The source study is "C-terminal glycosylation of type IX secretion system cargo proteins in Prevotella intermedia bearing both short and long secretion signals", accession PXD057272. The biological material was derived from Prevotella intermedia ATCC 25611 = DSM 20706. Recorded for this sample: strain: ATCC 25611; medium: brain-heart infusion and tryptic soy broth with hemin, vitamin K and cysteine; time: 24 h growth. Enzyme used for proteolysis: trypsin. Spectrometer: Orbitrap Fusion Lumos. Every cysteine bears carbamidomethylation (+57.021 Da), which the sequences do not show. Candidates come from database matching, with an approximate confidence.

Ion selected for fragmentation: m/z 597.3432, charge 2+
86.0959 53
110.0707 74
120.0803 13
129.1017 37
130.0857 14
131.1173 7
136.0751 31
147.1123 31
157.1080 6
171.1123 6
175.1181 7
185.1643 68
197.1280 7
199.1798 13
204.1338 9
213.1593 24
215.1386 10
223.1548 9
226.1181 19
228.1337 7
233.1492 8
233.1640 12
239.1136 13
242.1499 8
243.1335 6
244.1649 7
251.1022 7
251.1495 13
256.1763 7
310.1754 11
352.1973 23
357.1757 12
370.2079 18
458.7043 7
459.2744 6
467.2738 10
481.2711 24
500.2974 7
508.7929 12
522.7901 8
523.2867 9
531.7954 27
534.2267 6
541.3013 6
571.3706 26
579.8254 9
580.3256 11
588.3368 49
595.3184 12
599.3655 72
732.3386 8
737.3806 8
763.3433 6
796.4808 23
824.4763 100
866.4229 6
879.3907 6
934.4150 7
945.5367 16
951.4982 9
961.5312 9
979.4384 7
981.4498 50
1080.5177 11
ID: RVPFVPQHTL - 0.99
Monoisotopic mass: 1192.6717 Da
Mass error: +0.1 ppm
Share of listed intensity explained: 53%
Backbone bonds with an ion: 6 of 9
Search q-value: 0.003
Order taken from the database: R1-V2, P3-F4, P6-Q7
What each peak is: 824.48 is b7 | 110.07 is immonium H | 599.37 is b5 | 86.10 is immonium L/I | 588.34 is prec-18^2 | 531.80 is b9^2 | 571.37 is a5 | 481.27 is b8^2 | 352.20 is y3-18 | 796.48 is a7 | 226.12 is int PQ | 370.21 is y3 | 239.11 is int HT | 120.08 is immonium F | 595.32 is y5 | 215.14 is y2-18 | 523.29 is b9-17^2 | 961.53 is b8 | 233.15 is y2 | 522.79 is b9-18^2 | 500.30 is b4 | 256.18 is b2 | 197.13 is int VP